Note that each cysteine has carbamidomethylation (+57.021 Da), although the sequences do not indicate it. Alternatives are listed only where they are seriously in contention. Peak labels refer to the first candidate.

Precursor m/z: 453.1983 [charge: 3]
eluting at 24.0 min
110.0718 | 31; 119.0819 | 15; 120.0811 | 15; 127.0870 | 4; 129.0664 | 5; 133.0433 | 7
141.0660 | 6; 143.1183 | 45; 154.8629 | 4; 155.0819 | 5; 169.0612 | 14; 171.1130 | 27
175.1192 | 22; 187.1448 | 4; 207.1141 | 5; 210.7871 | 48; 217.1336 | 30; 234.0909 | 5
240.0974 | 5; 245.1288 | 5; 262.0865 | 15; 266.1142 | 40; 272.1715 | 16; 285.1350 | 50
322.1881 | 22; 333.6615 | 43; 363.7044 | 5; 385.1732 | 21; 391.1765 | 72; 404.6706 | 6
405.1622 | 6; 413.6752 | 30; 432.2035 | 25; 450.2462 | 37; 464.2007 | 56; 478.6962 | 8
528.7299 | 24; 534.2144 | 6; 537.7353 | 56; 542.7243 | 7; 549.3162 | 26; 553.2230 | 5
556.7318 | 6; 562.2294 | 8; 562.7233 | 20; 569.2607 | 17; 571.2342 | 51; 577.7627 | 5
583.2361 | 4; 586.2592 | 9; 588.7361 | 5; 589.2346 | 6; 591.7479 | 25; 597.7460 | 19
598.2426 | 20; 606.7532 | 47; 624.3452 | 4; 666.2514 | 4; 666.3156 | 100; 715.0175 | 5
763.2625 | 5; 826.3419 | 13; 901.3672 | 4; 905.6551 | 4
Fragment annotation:
- y1 +R, 175.1192
- y2 +P, 272.1715
- y3 +C, 432.2035
- y4 +H, 569.2607
- y4++, 285.1350
- y5 +P, 666.3156
- y5++, 333.6615
- y6 +C, 826.3419
- y6++, 413.6752
- y7++ +T, 464.2007
- y8++ +F, 537.7353
- y9++ +P, 586.2592
- y9+++, 391.1765
- y6-NH3++, 405.1622
- y8-H2O++, 528.7299
- b2-H2O, 169.0612
- b3-H2O, 266.1142
- b10-H2O++, 583.2361
- GP-CO internal, 127.0870
- GP internal, 155.0819
- PF-CO internal, 217.1336
- TC-CO internal, 234.0909
- PF internal, 245.1288
- TC internal, 262.0865
- immonium H, 110.0718
- immonium F, 120.0811
- immonium C(cam), 133.0433
Peptide: EGPFTCPHCPR, probability 99%
PTMs: only the fixed ones
Molecular formula: C57H84N18O17S2
Error: +2.0 ppm
Intensity explained: 57%
Bond coverage: 9 of 10
Protein: Zinc finger protein 646 (ZNF646, O15015)
Protein positions: 1758-1768
Species: Homo sapiens
Observed mass: 1356.573 Da
Order taken from the database: E1-G2

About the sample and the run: This one is from Homo sapiens. Cleaved with trypsin. MS2 fragmentation method: HCD.